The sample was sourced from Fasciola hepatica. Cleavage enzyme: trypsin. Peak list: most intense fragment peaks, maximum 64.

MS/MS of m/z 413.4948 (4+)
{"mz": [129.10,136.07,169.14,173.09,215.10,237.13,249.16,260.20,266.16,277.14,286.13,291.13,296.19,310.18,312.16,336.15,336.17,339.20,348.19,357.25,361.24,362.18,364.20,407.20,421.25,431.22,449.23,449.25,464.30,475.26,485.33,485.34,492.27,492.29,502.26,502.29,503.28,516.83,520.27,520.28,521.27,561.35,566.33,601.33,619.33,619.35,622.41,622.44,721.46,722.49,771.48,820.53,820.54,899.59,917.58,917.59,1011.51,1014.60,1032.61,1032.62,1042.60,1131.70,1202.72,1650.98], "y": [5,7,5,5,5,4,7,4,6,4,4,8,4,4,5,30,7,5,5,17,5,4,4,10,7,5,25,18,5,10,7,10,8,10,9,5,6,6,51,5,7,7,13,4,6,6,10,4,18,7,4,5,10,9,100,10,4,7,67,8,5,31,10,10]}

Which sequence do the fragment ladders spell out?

The precursor is at m/z 413.4948, its charge is 4+, and its neutral mass is 1649.950 Da.

y ions, from the C-terminus, starting at water plus a proton (19.018):
y2 260.20: +241.18 = possibly K + L/I
y3 357.25: +97.05 = P
y4 485.34: +128.09 = K
y5 622.41: +137.07 = H
y6 721.46: +99.05 = V
y7 820.54: +99.08 = V
y8 917.59: +97.05 = P
y9 1032.62: +115.03 = D
y10 1131.70: +99.08 = V
y11 1202.72: +71.02 = A
Beyond the last y ion, up to the whole peptide (MH+): 448.24 = residues left unassigned

Starting from a proton (1.007), the b series reads from the N-terminus:
b2 173.09: +172.08 = possibly A + T
b3 336.15: +163.06 = Y
b4 449.25: +113.10 = L/I
b5 520.28: +71.03 = A
b6 619.35: +99.07 = V

What the steps support is {172.08}YLAVDPVVHKP{241.18}; they leave the rest open. L = Leu or Ile.

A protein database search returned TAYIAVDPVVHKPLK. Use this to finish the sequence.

Gap 172.08 -> TA (172.085)
Gap 241.18 -> LK (241.179)
The peptide's calculated mass is 1649.950 Da.

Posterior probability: 99%
Peaks accounted for: y(1)-H2O at 129.10 | immonium Y at 136.07 | b(2) at 173.09 | y(2) at 260.20 | internal-PVV at 296.19 | internal-VDP at 312.16 | b(3) at 336.15 | internal-AYI at 348.19 | y(3) at 357.25 | y(6)²⁺ at 361.24 | b(4) at 449.25 | y(4) at 485.34 | b(5)-H2O at 502.26 | b(14)³⁺ at 502.29 | b(5) at 520.28 | b(6)-H2O at 601.33 | b(6) at 619.35 | y(5) at 622.41 | y(6) at 721.46 | y(7) at 820.54 | y(8) at 917.59 | y(9)-H2O at 1014.60 | y(9) at 1032.62 | y(10) at 1131.70 | y(11) at 1202.72